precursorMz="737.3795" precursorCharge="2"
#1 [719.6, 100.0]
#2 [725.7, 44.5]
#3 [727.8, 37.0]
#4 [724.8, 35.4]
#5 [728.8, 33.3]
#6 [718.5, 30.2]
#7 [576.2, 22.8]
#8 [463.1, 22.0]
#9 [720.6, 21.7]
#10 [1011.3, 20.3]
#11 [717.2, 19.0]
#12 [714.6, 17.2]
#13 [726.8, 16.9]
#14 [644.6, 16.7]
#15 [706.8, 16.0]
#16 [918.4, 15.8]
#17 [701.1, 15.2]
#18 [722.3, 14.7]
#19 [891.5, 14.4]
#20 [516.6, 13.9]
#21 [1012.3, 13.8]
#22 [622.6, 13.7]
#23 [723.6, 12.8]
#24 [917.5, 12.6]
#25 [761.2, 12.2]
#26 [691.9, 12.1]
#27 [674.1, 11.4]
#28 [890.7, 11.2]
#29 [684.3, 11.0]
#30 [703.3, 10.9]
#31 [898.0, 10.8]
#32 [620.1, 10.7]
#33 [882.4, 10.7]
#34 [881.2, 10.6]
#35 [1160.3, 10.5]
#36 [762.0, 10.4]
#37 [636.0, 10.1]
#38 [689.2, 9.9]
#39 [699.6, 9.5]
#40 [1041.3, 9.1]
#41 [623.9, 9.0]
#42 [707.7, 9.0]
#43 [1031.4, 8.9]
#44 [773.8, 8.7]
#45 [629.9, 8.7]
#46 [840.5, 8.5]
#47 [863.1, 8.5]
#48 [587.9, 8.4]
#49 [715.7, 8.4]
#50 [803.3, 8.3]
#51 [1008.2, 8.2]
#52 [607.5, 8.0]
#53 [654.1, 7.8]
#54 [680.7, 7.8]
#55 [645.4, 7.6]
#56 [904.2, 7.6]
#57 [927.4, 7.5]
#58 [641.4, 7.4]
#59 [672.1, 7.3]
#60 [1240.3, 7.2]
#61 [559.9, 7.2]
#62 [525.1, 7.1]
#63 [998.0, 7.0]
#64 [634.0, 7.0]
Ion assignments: 463.1 [y4], 576.2 [y5], 654.1 [b6-NH3], 672.1 [y6-NH3], 689.2 [y6], 803.3 [y7], 881.2 [b8-NH3], 917.5 [y8], 1011.3 [b9], 1012.3 [b9 isotope], 1240.3 [b11]
Assignment: GQEELNNILTQSK
Confidence: confident
Modifications: none
Elemental formula: C61H104N18O24
Calculated mass: 1472.7471 Da
Mass error: -1.8 ppm
Matched intensity: 15%
Bond coverage: 6 of 12
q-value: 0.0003
Organism: Ceratopteris richardii
Observed mass: 1472.744 Da
Order not fixed by the main ion series: G1-L5, T10-Q11, S12-K13

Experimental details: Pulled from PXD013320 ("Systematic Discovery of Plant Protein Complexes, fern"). Sample organism: Ceratopteris richardii. Experimental condition: run type: fraction series; material: frond extract; extract: native extract, size exclusion chromatography. The proteins had been digested by trypsin. Data acquired on Orbitrap Fusion. Expect fragment mass errors of up to 0.5 m/z.